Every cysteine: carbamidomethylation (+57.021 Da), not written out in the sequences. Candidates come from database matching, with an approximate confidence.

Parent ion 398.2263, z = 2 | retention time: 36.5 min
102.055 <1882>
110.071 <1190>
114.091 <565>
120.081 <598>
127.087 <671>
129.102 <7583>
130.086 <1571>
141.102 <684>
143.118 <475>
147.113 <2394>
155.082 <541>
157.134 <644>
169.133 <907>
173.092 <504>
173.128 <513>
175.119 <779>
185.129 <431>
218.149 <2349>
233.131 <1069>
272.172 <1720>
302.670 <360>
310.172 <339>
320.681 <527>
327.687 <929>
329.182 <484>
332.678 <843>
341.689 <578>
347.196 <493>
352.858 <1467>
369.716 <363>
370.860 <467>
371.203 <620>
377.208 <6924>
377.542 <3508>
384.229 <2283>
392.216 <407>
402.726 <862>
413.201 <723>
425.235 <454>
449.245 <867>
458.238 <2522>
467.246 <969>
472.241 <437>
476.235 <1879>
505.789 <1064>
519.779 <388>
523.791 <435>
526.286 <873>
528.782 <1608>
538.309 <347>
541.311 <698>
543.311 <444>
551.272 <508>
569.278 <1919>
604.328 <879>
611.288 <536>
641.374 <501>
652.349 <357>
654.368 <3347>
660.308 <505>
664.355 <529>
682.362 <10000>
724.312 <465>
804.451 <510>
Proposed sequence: IGIEAHR
Certainty: 0.30
Next best: LLGAYMK (prob. 0.10)
Precursor neutral mass: 794.438 Da
Assignments, assuming the first:
| m/z | ion |
|---|---|
| 102.055 | E immonium |
| 110.071 | H immonium |
| 143.118 | a2 |
| 175.119 | y1 |
| 332.678 | y6-H2O^2 |
| 341.689 | y6^2 |
| 664.355 | y6-H2O |
| 682.362 | y6 |

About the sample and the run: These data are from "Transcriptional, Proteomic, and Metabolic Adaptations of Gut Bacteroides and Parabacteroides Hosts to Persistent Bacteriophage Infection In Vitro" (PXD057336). The proteins were cleaved with trypsin. Recorded with HCD fragmentation (instrument: Orbitrap Exploris 480).